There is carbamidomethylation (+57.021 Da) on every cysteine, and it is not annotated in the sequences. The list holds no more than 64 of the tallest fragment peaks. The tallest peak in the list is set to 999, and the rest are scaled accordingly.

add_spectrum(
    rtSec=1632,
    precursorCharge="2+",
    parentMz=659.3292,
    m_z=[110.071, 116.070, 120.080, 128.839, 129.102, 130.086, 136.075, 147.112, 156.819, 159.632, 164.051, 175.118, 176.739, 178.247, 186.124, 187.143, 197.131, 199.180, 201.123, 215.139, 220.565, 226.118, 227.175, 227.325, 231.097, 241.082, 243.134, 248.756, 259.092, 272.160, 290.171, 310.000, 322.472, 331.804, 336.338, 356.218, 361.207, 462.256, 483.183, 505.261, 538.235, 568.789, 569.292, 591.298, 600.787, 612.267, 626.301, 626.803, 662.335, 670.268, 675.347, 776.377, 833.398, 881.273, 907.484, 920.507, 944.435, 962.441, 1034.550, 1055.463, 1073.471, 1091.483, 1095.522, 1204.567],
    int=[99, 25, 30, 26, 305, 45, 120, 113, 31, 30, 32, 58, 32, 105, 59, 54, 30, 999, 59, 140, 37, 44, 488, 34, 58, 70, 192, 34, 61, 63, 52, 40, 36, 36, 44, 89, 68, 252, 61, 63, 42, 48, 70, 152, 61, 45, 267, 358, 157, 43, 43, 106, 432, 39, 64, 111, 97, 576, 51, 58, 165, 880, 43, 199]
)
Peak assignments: no assignments
Best hit: unassigned

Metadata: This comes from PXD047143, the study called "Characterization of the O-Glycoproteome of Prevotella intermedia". Organism of origin: Prevotella intermedia ATCC 25611 = DSM 20706. Experimental condition: strain: ATCC 25611. The digestion used trypsin. Measurements were performed with Orbitrap Fusion Lumos as the instrument.